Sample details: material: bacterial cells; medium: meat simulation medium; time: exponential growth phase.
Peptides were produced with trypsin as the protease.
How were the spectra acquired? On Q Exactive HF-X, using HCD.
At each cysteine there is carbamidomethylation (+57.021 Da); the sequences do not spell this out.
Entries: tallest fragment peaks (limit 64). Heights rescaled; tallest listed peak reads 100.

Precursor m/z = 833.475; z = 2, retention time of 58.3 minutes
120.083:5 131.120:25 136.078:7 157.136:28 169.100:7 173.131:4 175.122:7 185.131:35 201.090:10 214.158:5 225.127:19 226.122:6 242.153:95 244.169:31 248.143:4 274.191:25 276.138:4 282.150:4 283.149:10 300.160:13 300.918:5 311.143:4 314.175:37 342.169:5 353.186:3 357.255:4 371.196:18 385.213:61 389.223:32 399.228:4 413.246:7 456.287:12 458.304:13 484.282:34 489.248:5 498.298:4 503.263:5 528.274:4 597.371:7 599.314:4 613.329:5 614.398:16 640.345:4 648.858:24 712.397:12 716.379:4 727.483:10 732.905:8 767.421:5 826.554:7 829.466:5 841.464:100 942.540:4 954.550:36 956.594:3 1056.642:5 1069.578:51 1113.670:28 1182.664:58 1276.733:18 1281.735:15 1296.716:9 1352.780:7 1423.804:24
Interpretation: AIEAVIDLPQLNDVR
Est. probability: 99%
Runners-up: none close
Mods: none
Calculated mass: 1664.9097 Da
Share of listed intensity explained: 57%
Cleavages seen: 11 of 14
Protein: Phenylalanine--tRNA ligase alpha subunit (pheS, A0A1D2K9T7)
Position in protein: 16-30
Observed mass: 1664.935 Da
Peaks accounted for:
* 157.14 = a2
* 175.12 = y1
* 185.13 = b2
* 201.09 = int EA
* 226.12 = int PQ
* 274.19 = y2
* 282.15 = int EAV-18
* 300.16 = int EAV
* 314.18 = b3
* 385.21 = b4
* 389.22 = y3
* 399.23 = int AVID
* 413.25 = int IEAV
* 456.29 = a5
* 484.28 = b5
* 503.26 = y4
* 597.37 = b6
* 712.40 = b7
* 732.91 = y13-17^2
* 841.46 = y7
* 954.55 = y8
* 1069.58 = y9
* 1182.66 = y10
* 1281.74 = y11
* 1352.78 = y12
Probably mixed in: IQFYGTEVIGVTLPK/2 at m/z 832.98, with b2 242.15, y2 244.17, y3 357.26, y4 458.30, y6 614.40, y7 727.48, y8 826.55, y10 1056.64, y11 1113.67, y12 1276.73, y13 1423.80